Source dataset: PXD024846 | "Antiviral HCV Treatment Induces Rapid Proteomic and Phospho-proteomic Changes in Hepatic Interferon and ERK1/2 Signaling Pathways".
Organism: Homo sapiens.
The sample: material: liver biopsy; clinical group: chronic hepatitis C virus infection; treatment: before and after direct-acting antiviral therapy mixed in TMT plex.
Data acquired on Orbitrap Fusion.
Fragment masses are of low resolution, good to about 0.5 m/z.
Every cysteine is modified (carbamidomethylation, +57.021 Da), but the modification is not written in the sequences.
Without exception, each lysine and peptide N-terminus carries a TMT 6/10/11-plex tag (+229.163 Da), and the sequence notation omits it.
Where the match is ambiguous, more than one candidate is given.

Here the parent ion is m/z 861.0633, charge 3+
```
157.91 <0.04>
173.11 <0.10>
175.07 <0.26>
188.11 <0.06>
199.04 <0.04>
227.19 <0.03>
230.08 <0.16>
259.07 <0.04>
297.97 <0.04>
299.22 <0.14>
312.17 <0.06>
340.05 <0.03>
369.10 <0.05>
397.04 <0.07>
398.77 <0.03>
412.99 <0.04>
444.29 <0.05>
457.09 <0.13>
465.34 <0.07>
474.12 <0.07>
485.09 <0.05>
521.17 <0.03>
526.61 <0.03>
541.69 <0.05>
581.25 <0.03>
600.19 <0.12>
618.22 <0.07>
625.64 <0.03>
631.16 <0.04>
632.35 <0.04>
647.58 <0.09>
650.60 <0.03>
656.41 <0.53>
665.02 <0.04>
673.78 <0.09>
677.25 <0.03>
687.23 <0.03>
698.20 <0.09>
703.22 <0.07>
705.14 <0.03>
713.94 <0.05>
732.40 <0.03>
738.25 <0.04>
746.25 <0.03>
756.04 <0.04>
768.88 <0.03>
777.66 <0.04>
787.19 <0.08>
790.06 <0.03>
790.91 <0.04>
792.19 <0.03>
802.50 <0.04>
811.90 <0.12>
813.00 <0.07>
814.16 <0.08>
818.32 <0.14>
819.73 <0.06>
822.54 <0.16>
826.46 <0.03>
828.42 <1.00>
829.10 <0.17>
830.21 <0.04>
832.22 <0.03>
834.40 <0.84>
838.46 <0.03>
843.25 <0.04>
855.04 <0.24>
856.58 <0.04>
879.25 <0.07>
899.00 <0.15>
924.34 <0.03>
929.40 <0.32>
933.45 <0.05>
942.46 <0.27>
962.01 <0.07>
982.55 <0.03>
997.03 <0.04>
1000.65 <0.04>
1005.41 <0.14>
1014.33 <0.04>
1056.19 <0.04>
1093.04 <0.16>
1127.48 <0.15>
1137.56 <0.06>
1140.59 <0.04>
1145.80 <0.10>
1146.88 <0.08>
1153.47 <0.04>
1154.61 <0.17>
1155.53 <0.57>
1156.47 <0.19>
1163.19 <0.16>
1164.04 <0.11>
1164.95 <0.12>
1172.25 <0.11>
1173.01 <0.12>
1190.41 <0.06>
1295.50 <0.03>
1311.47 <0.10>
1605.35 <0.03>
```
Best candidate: S(+79.97)WDSSSPVDRPEPEAASPTTR (prob. 0.80) or SWDSSS(+79.97)PVDRPEPEAASPTTR (prob. 0.15)
Localization is not certain.
Protein: Zinc finger C3HC-type protein 1 (ZC3HC1, Q86WB0); Neutral mass: 2580.168 Da
Fragment assignments for the first candidate: 828.42 is p-H3PO4+++ | 1155.53 is y11 or b8 | 656.41 is y12++ | 929.40 is y9 | 942.46 is y18++ | 175.07 is y1 | 855.04 is p-H2O+++ | 1093.04 is y20++ | 1127.48 is a8 | 899.00 is y17++ | 818.32 is b12-NH3++ or b12-H2O++ | 1005.41 is b17-H3PO4++ | 457.09 is y4-NH3 | 811.90 is y15++ | 600.19 is b3-H3PO4 | 1311.47 is y12 | 698.20 is b3 | 647.58 is y12-H2O++ | 962.01 is b16-H3PO4++ | 703.22 is y7 | 397.04 is b1 | 474.12 is y4 | 369.10 is a1 | 485.09 is b2-H3PO4 | 1153.47 is b19++ | 665.02 is b10-H3PO4++ | 259.07 is y2-NH3 | 687.23 is b4-H3PO4 | 826.46 is b13-H3PO4++